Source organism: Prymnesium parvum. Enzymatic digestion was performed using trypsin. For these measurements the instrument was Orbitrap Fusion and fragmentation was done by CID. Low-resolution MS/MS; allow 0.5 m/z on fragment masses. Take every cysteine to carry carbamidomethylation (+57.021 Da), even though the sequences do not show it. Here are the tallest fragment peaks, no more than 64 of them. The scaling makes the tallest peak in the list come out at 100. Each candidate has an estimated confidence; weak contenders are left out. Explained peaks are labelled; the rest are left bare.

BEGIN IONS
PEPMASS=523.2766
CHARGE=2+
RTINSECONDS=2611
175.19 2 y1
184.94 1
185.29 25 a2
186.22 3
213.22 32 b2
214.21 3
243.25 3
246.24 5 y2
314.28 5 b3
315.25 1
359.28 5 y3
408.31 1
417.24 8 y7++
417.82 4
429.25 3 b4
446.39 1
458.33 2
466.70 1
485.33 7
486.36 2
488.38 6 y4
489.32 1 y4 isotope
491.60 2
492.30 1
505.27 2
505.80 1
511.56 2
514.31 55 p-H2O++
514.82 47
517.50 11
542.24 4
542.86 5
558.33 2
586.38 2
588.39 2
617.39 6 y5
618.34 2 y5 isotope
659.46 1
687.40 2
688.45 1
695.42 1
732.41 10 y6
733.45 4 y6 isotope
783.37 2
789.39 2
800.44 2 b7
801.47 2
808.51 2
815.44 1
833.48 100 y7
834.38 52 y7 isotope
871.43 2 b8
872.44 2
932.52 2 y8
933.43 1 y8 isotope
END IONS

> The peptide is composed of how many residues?
9 amino acid residues.

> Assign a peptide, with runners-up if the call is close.
LVTDEEIAR
Match confidence: almost certain

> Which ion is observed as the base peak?
m/z 833.48 corresponds to y7, i.e. the last 7 residues (TDEEIAR), charge 1+.